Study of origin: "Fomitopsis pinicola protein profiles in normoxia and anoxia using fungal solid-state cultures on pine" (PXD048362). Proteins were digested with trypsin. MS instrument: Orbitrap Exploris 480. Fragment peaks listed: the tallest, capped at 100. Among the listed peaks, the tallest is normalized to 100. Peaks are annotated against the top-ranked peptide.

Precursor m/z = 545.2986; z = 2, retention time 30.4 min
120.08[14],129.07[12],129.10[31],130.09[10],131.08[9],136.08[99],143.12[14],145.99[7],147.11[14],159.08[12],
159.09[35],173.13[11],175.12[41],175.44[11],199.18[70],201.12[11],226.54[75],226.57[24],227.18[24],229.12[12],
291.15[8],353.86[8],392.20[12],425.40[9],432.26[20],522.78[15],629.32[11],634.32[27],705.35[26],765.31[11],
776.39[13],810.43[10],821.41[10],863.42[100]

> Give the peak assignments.
ion	m/z
y1 +R	175.12
y4 +GSI	432.26
y6 +SD	634.32
y7 +A	705.35
y8 +A	776.39
y9 +S	863.42
b2 +LL	227.18
a2	199.18

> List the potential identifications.
1. LLSAASDGSIR	99%

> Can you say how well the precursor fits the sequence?
The calculated m/z comes out at 545.2986, for an error of +0.1 ppm.

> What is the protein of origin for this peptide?
WD40 repeat-like protein (DAEQUDRAFT_84473, A0A165L3H1, Daedalea quercina), residues 370 to 380 (not unique: other genes encoding it, 3).

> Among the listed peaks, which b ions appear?
b2.

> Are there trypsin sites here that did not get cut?
It has none.